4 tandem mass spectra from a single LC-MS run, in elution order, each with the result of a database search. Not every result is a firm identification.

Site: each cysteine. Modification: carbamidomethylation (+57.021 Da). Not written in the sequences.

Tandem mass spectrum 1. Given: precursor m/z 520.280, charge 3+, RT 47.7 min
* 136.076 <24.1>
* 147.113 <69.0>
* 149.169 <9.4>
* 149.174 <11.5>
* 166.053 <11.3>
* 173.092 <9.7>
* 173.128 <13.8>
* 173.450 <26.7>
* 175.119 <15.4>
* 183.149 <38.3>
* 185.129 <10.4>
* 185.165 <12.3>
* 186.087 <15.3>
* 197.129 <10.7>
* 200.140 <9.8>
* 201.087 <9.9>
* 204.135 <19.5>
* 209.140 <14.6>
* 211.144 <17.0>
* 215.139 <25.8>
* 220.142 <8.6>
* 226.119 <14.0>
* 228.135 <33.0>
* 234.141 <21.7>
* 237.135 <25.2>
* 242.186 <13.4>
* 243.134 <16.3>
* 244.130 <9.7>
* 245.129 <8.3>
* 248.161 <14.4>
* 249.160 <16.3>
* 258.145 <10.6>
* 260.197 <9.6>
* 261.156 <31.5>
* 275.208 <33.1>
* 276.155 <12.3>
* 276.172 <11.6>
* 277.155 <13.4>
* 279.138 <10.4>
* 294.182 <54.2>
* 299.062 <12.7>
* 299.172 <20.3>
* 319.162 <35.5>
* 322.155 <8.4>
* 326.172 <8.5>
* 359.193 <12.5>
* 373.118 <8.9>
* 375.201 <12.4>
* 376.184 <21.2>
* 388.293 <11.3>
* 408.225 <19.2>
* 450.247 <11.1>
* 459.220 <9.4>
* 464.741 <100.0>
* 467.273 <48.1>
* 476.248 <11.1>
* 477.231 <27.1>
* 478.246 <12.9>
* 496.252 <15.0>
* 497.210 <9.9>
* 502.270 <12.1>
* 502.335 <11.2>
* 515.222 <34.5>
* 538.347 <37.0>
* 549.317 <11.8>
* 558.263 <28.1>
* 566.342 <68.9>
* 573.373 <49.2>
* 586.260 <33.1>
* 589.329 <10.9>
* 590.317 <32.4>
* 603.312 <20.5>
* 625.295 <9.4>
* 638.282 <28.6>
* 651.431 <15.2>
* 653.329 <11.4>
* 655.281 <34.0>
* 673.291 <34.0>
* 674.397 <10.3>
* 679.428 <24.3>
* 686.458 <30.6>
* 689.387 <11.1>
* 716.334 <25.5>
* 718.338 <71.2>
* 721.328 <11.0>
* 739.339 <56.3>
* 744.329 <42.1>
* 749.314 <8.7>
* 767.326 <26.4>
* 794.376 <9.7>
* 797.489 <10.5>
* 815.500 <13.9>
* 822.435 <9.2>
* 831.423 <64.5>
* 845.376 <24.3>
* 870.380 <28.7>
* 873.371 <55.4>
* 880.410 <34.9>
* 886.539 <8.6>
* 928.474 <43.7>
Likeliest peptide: ERN[+0.9840]NASAEIANLKK (prob. 0.50) or ERNN[+0.9840]ASAEIANLKK (prob. 0.45)
Too few site-determining ions to place the modification firmly.
Identified fragments, assuming the first: 147.113 [y1] | 275.208 [y2] | 299.172 [int IAN] | 388.293 [y3] | 497.210 [b4-H2O] | 502.335 [y4] | 515.222 [b4] | 558.263 [a5] | 573.373 [y5] | 586.260 [b5] | 655.281 [b6-H2O] | 673.291 [b6] | 686.458 [y6] | 716.334 [a7] | 744.329 [b7] | 797.489 [y7-H2O] | 815.500 [y7] | 845.376 [a8] | 873.371 [b8] | 886.539 [y8]

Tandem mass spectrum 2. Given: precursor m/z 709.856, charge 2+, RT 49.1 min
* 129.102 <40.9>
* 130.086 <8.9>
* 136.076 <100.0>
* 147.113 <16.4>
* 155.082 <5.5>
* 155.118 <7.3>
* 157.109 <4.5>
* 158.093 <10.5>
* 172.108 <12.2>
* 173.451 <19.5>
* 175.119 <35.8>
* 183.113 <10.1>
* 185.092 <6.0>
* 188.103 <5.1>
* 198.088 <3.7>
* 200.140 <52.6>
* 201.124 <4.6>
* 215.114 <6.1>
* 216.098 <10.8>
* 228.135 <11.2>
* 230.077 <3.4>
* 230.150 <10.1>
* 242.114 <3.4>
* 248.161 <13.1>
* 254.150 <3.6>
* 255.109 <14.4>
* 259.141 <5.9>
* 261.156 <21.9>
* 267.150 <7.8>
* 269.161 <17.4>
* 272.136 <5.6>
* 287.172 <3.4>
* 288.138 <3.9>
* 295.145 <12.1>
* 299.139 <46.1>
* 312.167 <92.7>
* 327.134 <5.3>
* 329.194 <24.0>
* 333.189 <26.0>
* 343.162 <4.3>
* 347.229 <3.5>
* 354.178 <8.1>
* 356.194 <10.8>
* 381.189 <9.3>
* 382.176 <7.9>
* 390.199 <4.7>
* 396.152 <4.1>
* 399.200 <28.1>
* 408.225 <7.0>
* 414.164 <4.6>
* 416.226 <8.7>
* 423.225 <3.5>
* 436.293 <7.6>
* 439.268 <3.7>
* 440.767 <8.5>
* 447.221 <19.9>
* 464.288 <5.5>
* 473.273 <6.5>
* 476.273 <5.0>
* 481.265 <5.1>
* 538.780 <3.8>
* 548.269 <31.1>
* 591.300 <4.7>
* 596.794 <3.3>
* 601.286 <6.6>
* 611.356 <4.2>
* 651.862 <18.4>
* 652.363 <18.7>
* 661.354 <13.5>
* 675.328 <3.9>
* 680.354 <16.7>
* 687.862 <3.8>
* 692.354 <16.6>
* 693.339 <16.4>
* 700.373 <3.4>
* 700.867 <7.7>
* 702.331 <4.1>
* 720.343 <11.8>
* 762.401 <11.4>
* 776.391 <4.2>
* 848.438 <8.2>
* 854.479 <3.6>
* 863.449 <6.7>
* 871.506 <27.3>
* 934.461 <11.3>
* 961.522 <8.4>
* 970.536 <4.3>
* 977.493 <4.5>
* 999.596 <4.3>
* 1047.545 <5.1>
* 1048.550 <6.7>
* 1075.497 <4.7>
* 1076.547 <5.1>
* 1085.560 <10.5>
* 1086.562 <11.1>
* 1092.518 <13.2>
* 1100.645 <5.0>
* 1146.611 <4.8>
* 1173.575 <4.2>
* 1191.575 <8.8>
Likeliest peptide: NIDN[+0.9840]LKEDEVTK (prob. 0.99)
Calculated mass: 1417.6937 Da
Identified fragments: 129.102 [y1-H2O] | 130.086 [y1-NH3] | 147.113 [y1] | 200.140 [a2] | 228.135 [b2] | 230.150 [y2-H2O] | 248.161 [y2] | 343.162 [b3] | 347.229 [y3] | 476.273 [y4] | 481.265 [y8++] | 538.780 [y9++] | 591.300 [y5] | 702.331 [y6-H2O] | 720.343 [y6] | 848.438 [y7] | 961.522 [y8] | 1076.547 [y9] | 1173.575 [y10-H2O] | 1191.575 [y10]

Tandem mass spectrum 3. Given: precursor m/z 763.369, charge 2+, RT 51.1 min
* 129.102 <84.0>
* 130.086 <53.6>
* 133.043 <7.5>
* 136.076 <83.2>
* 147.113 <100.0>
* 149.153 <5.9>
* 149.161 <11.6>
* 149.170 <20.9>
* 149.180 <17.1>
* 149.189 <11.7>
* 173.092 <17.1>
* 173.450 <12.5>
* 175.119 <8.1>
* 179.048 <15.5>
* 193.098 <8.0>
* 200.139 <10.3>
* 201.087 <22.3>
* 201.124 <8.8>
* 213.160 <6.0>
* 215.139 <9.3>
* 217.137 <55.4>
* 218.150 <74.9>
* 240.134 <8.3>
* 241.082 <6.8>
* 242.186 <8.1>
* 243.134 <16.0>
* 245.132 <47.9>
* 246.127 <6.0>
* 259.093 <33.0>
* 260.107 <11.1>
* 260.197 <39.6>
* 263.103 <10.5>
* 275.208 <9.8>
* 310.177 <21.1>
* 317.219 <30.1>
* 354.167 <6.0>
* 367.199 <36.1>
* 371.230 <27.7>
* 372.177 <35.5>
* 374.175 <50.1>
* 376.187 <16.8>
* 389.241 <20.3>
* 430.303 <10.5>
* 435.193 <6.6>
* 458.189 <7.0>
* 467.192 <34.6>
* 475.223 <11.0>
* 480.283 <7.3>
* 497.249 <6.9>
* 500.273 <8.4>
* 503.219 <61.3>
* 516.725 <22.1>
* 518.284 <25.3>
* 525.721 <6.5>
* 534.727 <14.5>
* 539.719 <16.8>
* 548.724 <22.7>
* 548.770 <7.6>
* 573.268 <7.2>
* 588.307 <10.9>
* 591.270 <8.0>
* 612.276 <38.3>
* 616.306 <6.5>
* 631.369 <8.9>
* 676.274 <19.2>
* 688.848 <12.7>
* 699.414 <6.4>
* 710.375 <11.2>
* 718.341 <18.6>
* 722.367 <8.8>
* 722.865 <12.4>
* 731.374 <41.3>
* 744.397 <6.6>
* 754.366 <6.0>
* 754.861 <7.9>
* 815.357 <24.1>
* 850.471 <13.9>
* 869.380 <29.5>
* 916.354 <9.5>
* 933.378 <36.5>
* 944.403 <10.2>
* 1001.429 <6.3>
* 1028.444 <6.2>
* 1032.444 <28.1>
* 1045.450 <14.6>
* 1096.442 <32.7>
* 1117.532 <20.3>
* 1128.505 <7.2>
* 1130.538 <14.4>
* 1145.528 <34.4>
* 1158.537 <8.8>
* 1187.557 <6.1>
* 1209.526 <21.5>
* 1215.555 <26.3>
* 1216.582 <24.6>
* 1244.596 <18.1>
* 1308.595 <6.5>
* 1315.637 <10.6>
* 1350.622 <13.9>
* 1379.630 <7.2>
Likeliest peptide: QM[+15.9949]REN[+0.9840]GAEYLVAK (prob. 0.98)
Calculated mass: 1524.7242 Da
Identified fragments: 129.102 [y1-H2O] | 130.086 [y1-NH3] | 136.076 [Imm-Y] | 147.113 [y1] | 200.139 [y2-H2O] | 201.124 [y2-NH3] | 218.150 [y2] | 317.219 [y3] | 430.303 [y4] | 458.189 [b8-H2O++] | 467.192 [b8++] | 497.249 [b4-CH4SO] | 539.719 [b9-H2O++] | 548.724 [b9++] | 612.276 [b5-CH4SO] | 676.274 [b5] | 731.374 [parent-CH4SO++] | 754.366 [parent-H2O++] | 754.861 [parent-NH3++] | 850.471 [y8] | 869.380 [b8-CH4SO] | 916.354 [b8-NH3] | 933.378 [b8] | 1032.444 [b9-CH4SO] | 1096.442 [b9] | 1145.528 [b10-CH4SO] | 1209.526 [b10] | 1244.596 [b11-CH4SO] | 1308.595 [b11] | 1315.637 [b12-CH4SO] | 1379.630 [b12]

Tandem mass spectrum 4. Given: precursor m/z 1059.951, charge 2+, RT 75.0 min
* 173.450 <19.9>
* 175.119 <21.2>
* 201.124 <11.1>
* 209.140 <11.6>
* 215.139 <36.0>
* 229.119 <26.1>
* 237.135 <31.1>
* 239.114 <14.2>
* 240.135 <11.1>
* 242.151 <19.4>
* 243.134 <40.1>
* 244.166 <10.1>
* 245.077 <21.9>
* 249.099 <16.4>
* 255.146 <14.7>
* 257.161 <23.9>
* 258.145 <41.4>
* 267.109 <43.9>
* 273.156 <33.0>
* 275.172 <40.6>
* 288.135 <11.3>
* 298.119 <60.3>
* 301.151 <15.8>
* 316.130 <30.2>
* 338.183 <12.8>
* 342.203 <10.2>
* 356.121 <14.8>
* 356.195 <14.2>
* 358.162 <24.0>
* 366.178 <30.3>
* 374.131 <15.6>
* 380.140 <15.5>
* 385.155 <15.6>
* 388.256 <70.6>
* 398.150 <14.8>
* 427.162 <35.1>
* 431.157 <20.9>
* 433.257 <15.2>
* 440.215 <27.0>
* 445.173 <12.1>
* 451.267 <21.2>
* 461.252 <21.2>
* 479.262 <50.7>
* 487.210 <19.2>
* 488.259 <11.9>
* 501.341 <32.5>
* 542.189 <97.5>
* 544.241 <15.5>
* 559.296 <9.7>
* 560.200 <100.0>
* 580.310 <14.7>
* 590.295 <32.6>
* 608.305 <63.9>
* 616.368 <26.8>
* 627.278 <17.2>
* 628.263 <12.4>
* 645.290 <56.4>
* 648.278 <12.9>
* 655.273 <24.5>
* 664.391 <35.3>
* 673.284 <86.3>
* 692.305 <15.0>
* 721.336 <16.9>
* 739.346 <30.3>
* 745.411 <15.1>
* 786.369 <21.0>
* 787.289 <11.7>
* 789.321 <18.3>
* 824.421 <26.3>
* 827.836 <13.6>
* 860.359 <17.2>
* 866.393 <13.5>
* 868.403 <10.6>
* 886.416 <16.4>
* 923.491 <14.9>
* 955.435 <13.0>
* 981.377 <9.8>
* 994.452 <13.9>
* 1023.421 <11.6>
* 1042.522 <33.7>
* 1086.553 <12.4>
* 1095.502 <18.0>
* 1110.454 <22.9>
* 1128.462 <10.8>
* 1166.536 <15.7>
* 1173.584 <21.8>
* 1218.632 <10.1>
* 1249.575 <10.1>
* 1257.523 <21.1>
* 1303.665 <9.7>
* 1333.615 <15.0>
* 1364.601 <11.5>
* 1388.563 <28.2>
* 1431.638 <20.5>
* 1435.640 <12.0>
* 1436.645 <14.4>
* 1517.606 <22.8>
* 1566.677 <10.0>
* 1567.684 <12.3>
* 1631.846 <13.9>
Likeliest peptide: DGSNIMADM[+15.9949]ATQCFAGNAAR via the M+2 peak (prob. 0.75) or DGSNIM[+15.9949]ADMATQCFAGNAAR via the M+2 peak (prob. 0.15)
Too few site-determining ions to place the modification firmly.
Identified fragments, assuming the first: 175.119 [y1] | 356.121 [b4-H2O] | 374.131 [b4] | 488.259 [y5] | 559.296 [y6] | 787.289 [b8-NH3] | 866.393 [y8] | 994.452 [y9] | 1095.502 [y10] | 1166.536 [y11] | 1249.575 [y12-CH4SO] | 1364.601 [y13-CH4SO] | 1435.640 [y14-CH4SO] | 1436.645 [y14-CH4SO isotope] | 1566.677 [y15-CH4SO] | 1567.684 [y15-CH4SO isotope]

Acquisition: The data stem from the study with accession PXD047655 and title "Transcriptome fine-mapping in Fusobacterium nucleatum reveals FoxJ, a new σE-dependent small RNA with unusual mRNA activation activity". Organism: Fusobacterium nucleatum subsp. nucleatum ATCC 23726. Conditions of this sample: strain: ATCC 23726; material: cells; genome: NZ_CP028109.1. Cleavage enzyme: trypsin. Spectra from Orbitrap Fusion, fragmentation method HCD.